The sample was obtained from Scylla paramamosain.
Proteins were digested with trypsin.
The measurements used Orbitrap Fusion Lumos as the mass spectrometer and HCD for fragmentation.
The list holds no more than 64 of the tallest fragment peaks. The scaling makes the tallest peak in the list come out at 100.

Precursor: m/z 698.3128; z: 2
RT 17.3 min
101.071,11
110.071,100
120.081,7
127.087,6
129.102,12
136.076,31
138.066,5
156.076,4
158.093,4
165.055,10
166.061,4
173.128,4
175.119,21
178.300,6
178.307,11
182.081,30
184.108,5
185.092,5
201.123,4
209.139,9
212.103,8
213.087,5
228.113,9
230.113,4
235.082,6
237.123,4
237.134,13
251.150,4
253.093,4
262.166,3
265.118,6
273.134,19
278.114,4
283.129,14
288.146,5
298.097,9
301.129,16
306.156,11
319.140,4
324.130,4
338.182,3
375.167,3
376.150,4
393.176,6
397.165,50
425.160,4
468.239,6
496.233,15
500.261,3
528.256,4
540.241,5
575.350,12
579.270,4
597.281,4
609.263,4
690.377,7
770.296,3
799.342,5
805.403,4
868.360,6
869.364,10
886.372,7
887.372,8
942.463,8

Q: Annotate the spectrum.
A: {"y1": 182.081, "y2": 283.129, "b3": 397.165, "b4": 496.233, "b5": 597.281, "b7": 799.342, "b8": 886.372, "y2-H2O": 265.118, "y3-H2O": 393.176, "b5-H2O": 579.270, "b8-H2O": 868.360, "a4": 468.239, "int. VT-CO": 173.128, "int. VT": 201.123, "int. HV-CO": 209.139, "int. QT-H2O": 212.103, "int. QT": 230.113, "int. HV": 237.134, "int. C[+57.0215]H": 298.097, "int. HVT": 338.182, "immonium Q": 101.071, "immonium H": 110.071, "immonium Y": 136.076}

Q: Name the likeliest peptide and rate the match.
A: {"VC[+57.0215]HVTSDSVQTY": "99%"}

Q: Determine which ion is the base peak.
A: Peak at m/z 110.071, assigned immonium H: the immonium ion of histidine.